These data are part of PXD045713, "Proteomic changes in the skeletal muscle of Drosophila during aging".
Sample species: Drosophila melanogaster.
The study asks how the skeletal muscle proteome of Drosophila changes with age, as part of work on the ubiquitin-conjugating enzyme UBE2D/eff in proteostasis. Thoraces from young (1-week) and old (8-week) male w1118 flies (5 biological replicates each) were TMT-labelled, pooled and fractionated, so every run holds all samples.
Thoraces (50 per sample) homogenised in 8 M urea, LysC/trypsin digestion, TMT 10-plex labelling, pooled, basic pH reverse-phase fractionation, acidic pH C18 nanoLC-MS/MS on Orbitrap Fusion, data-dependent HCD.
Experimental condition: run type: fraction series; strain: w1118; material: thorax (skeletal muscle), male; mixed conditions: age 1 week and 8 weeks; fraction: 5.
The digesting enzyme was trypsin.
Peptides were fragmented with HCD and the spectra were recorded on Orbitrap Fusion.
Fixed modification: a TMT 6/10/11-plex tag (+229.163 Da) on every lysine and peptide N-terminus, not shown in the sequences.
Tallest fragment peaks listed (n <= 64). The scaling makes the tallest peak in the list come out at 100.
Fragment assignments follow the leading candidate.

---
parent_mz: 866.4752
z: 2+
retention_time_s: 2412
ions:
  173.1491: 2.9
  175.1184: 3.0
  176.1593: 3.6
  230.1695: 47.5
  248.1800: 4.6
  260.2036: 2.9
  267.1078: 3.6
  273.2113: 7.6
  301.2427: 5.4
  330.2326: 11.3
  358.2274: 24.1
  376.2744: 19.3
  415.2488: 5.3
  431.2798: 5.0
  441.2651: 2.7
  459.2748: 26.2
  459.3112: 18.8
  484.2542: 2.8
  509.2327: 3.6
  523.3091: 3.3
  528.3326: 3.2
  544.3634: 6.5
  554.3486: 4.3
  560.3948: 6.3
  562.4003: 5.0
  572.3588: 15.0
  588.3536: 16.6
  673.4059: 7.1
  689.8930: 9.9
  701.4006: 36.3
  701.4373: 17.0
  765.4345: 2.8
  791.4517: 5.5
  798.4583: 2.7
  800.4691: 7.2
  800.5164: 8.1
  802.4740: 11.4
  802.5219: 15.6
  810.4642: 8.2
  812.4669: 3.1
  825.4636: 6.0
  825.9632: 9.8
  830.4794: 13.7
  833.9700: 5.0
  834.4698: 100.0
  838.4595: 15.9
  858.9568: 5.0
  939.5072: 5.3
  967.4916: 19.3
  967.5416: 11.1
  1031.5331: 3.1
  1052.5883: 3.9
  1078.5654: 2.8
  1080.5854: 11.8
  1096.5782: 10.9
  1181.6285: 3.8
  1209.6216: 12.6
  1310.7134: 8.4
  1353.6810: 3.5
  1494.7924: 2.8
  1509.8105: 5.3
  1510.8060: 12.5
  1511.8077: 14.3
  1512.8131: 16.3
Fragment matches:
| m/z | ion |
|---|---|
| 834.4698 | prec-CH4SO 2+ |
| 230.1695 | whole tag |
| 701.4006 | b4 |
| 459.2748 | b2 |
| 358.2274 | b1 |
| 376.2744 | y1 |
| 459.3112 | y2-CH4SO |
| 701.4373 | y4-CH4SO |
| 588.3536 | y3-CH4SO |
| 838.4595 | b5 |
| 572.3588 | b3 |
| 830.4794 | y5-CH4SO |
| 1209.6216 | b8 |
| 1080.5854 | b7 |
| 330.2326 | a1 |
| 967.5416 | y6-CH4SO |
| 1096.5782 | y7-CH4SO |
| 1310.7134 | y9-CH4SO |
| 810.4642 | a5 |
| 673.4059 | a4 |
| 544.3634 | a3 |
| 431.2798 | a2 |
| 554.3486 | b3-H2O |
| 1052.5883 | a7 |
| 1181.6285 | a8 |
| 509.2327 | int. IEHE |
| 523.3091 | y2 |
| 1031.5331 | y6 |
| 484.2542 | b6 2+ |
| 765.4345 | y4 |
| 441.2651 | b2-H2O |
Rank 1: QTIEHEIEM[Oxidation]K (90%)
Molecular formula: C69[13C]8H128N16[15N]2O24S; Share of listed intensity explained: 68%; Bonds covered: 9 of 9; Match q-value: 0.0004; Protein: ATPase family AAA domain-containing protein 3A homolog (bor, Q9VEX6); Position in protein: 178-187; Species: Drosophila melanogaster; Observed mass: 1730.936 Da; Order taken from the database: none